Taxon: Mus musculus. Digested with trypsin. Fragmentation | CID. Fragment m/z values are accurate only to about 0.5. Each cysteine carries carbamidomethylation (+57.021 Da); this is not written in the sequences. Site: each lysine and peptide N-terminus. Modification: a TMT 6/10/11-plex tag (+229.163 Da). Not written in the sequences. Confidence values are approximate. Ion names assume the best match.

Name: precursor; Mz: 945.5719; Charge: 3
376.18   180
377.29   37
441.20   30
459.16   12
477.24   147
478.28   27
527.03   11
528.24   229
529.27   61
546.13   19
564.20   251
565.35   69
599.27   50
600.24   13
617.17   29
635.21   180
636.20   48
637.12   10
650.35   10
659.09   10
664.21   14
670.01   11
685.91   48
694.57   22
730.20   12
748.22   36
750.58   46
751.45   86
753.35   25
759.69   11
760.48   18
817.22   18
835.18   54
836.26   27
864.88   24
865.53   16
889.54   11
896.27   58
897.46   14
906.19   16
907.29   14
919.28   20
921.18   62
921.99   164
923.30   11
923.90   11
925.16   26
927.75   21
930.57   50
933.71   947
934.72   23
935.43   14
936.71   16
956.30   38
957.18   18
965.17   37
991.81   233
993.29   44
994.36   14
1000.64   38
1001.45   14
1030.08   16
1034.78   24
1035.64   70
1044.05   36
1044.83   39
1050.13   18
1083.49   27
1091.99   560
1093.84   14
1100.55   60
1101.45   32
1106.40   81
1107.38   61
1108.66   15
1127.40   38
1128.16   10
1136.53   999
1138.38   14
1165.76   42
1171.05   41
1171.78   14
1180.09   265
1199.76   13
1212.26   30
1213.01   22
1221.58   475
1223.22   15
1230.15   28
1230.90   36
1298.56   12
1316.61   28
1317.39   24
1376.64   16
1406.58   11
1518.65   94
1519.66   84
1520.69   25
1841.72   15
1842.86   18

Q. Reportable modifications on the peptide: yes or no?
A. No, there is none to report.

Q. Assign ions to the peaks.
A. 376.18 y1, 477.24 y2, 564.20 y3, 635.21 y4, 748.22 y5, 835.18 y6, 1316.61 y11, 599.27 b3, 896.27 b6, 1518.65 b12, 1000.64 b17++, 1044.05 b18++, 1100.55 b19++, 1136.53 b20++, 1180.09 b21++, 617.17 y4-H2O, 1091.99 b19-H2O++, 751.45 b12-NH3++ or b12-H2O++, 921.99 y16++ or b15++, 991.81 b17-H2O++ or b17-NH3++, 1106.40 y9 or b8, 1221.58 b22-H2O++ or b22-NH3++, 377.29 y1 isotope, 478.28 y2 isotope, 565.35 y3 isotope, 600.24 b3 isotope, 636.20 y4 isotope, 836.26 y6 isotope, 897.46 b6 isotope, 1519.66 b12 isotope

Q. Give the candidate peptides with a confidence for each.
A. QLQSPLPLPTTLPLLSASIASTK
How sure: confident, 99%

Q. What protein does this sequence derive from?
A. DmX-like protein 2 (Dmxl2, Q8BPN8), residues 2189 to 2211.